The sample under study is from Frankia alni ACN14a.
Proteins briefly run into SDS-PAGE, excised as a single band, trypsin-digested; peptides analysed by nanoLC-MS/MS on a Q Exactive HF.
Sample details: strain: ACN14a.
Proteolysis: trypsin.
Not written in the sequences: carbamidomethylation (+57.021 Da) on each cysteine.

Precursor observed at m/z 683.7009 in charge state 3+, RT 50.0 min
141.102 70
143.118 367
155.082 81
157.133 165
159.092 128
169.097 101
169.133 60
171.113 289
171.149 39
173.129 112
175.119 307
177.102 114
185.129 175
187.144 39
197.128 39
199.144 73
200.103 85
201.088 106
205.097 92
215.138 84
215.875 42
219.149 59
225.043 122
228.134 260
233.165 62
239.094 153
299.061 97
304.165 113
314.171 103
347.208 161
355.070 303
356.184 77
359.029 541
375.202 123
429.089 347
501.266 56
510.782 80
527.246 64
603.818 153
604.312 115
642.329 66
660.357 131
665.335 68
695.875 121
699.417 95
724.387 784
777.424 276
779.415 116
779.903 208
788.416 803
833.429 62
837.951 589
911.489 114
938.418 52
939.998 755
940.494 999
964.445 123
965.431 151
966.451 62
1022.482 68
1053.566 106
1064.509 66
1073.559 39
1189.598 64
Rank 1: AVGFVQGAIGEAVGREYVAR
Match confidence: 99%
Precursor error: +0.3 ppm; Share of listed intensity explained: 64%; Protein match: Zinc metalloendopeptidase (FRAAL4107, Q0RIC1); Position in protein: 350-369; Neutral mass: 2048.081 Da; Order taken from the database: A1-V2, G10-E11, A12-A19
Peak assignments:
143.118  a2
157.133  internal AI-CO
171.113  b2
175.119  y1
177.102  internal GF-CO
185.129  internal AI
201.088  internal EA
205.097  internal GF
228.134  b3
304.165  internal VGF
347.208  a4
375.202  b4
510.782  y9^2
603.818  y11^2
642.329  b7-NH3
660.357  y12^2
695.875  y13^2
724.387  y14^2
779.415  y15-H2O^2
779.903  y15-NH3^2
788.416  y15^2
833.429  y7-NH3
837.951  y16^2
911.489  y17^2
939.998  y18^2
940.494  y18^2 isotope
1189.598  y11-NH3